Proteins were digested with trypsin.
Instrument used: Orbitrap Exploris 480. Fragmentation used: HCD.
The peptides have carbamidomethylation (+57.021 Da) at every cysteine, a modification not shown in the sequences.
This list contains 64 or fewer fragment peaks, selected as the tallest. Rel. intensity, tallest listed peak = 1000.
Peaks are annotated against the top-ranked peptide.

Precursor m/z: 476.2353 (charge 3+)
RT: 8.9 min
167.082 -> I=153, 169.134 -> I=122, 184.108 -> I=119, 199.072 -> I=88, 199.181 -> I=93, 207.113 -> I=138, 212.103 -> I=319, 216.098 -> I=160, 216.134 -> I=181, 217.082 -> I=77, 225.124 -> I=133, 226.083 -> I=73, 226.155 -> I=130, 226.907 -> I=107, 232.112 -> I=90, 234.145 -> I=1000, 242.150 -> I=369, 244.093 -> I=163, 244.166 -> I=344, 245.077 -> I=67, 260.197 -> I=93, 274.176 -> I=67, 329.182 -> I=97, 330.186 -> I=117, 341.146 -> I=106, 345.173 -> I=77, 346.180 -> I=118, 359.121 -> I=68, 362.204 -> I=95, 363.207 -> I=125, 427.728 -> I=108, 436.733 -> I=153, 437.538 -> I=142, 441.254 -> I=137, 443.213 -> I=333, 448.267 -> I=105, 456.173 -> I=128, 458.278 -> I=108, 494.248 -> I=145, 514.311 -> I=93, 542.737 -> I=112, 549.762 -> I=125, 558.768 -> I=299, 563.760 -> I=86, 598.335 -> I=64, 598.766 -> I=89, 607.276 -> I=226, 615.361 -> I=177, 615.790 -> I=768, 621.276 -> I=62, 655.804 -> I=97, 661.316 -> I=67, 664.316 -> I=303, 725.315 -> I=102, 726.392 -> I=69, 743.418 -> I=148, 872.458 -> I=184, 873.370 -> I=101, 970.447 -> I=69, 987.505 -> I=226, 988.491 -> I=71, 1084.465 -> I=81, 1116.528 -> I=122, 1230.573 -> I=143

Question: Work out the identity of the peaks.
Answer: {"y2": 244.166, "y4": 514.311, "y5": 615.361, "y6": 743.418, "y7": 872.458, "y7++": 436.733, "y8++": 494.248, "y9": 1116.528, "y9++": 558.768, "y10": 1230.573, "y10++": 615.790, "y11++": 664.316, "y11+++": 443.213, "y2-H2O": 226.155, "y5-NH3": 598.335, "y6-NH3": 726.392, "y6-H2O++": 363.207, "y7-H2O++": 427.728, "y9-H2O++": 549.762, "y10-NH3++": 607.276, "y11-NH3++": 655.804, "a2": 169.134, "int PNE": 341.146, "int NED": 359.121, "int PNED": 456.173}

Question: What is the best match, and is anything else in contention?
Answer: VPNEDEQTRNPK
P(correct): 99%